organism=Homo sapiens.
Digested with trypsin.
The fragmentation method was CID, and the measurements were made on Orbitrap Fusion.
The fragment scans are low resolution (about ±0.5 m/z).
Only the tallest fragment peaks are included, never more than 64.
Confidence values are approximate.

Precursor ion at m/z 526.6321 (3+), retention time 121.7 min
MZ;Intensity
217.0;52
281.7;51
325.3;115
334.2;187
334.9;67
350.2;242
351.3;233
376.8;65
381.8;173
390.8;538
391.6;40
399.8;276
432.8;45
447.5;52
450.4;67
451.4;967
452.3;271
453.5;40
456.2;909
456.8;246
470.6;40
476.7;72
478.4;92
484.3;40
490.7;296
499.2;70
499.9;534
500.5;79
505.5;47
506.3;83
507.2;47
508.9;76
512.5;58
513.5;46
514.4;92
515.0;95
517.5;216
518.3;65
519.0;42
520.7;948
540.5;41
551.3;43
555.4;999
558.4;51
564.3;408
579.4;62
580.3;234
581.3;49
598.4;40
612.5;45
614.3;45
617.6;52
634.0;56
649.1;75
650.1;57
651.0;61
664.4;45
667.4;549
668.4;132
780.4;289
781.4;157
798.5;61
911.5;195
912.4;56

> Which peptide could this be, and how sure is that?
#1 (tmtpro)-FQSLMSEK(tmtpro): 99%

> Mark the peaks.
334.2 = y3++ or b3++ | 381.8 = b4-H2O++ | 390.8 = b4++ | 399.8 = y4++ | 451.4 = y1 | 456.2 = y5++ or b5++ | 490.7 = b6-H2O++ or y6-H2O++ | 499.9 = b6++ or y6++ | 520.7 = precursor-H2O+++ | 564.3 = b7++ or y7++ | 580.3 = y2 or b2 | 667.4 = y3 | 668.4 = y3 M+1 | 780.4 = b4 | 781.4 = b4 M+1 | 798.5 = y4 | 911.5 = y5 or b5

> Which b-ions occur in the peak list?
b4.

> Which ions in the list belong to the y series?
y1, y3 and y4.